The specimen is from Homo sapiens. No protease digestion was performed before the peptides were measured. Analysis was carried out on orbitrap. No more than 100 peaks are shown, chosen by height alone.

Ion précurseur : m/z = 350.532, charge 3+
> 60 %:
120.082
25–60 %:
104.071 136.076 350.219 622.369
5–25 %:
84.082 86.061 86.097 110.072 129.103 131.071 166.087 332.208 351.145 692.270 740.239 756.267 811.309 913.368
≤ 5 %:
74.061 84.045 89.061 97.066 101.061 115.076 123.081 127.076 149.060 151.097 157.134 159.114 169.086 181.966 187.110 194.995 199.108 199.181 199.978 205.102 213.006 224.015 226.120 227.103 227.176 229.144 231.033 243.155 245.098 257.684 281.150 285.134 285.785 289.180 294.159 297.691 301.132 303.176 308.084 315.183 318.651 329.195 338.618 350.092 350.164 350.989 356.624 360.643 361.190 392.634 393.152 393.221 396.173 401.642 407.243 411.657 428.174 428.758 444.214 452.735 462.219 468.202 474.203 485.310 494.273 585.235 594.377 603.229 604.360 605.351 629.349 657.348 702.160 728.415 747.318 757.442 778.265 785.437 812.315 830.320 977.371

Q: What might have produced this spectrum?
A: KSLGVHYVF (good)

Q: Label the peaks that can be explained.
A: 166.087 y1, 361.190 y6²⁺, 485.310 b5, 243.155 b5²⁺, 622.369 b6, 785.437 b7, 393.221 b7²⁺, 199.108 b2-NH3, 604.360 b6-H2O, 605.351 b6-NH3, 303.176 b6-NH3²⁺, 594.377 a6, 757.442 a7, 294.159 int GVH, 301.132 int HY, 407.243 int LGVH, 84.082 immonium K-NH3, 86.097 immonium L/I, 110.072 immonium H, 120.082 immonium F, 136.076 immonium Y

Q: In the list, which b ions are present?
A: b5, b6 and b7.

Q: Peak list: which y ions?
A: y1 and y6.